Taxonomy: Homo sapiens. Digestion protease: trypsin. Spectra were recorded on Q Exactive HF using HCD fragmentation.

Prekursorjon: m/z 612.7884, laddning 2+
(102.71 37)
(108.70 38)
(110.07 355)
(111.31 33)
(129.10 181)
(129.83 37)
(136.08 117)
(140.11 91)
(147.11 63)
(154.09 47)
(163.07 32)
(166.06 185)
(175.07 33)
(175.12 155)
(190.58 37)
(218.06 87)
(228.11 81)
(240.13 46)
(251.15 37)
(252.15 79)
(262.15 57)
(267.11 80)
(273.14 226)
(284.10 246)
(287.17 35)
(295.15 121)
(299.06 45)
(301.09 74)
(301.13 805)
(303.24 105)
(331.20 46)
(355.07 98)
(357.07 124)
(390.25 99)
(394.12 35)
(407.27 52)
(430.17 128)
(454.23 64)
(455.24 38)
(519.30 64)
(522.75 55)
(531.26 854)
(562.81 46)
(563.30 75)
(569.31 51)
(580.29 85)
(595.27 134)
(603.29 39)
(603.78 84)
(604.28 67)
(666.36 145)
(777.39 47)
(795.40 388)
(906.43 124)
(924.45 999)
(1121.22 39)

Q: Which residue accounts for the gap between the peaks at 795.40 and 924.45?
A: For a gap of 129.05, the match is glutamate (E), with residue mass 129.04.

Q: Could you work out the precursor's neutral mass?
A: 1223.562 Da, i.e. (m/z − 1.00728) × 2.

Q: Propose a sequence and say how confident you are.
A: YHEEFEKSR
Certainty: 99%

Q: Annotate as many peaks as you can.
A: 110.07: imm(H) | 136.08: imm(Y) | 175.12: y1 | 262.15: y2 | 267.11: int. HE | 273.14: a2 | 301.13: b2 | 390.25: y3 | 430.17: b3 | 519.30: y4 | 522.75: y8-NH3++ | 531.26: y8++ | 603.78: precursor-H2O++ | 604.28: precursor-NH3++ | 666.36: y5 | 777.39: y6-H2O | 795.40: y6 | 906.43: y7-H2O | 924.45: y7

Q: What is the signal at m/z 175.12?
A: For m/z 175.12, the assignment is y1: the last residue (R), charge 1+.

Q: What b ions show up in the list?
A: b2 and b3.